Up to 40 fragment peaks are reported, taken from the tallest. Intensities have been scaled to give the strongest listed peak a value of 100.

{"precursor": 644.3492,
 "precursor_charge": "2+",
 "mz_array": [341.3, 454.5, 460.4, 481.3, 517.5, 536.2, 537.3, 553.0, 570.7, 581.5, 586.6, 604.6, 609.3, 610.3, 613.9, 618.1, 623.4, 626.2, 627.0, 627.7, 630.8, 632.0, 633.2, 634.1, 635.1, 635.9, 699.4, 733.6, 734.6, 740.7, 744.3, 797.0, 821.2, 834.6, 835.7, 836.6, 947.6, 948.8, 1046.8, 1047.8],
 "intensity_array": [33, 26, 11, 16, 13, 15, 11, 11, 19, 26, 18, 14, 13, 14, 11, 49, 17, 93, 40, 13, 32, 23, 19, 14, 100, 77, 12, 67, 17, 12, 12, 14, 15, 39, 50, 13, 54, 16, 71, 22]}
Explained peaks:
- 460.4: y4
- 733.6: y7 +GSE
- 834.6: y8 +T
- 947.6: y9 +L
- 1046.8: y10 +V
- 341.3: b3 +IQV
- 454.5: b4 +L
- 734.6: y7 isotope
- 948.8: y9 isotope
- 1047.8: y10 isotope
Candidate peptides:
1) IQVLTGSEGEVR 99%
Molecular formula: C54H94N16O20 | Monoisotopic mass: 1286.6830 Da | Explained intensity: 31% | Bonds covered: 5 of 11 | Neutral mass: 1286.684 Da

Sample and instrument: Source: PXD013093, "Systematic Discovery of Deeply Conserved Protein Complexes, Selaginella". The sample analysed here came from Selaginella moellendorffii. The sample: run type: fraction series; material: green tissue; extract: native protein extract, size exclusion chromatography; fraction: SEC fraction 33. enzyme=trypsin. Spectra from Orbitrap Fusion Lumos. Fragment masses are of low resolution, good to about 0.5 m/z.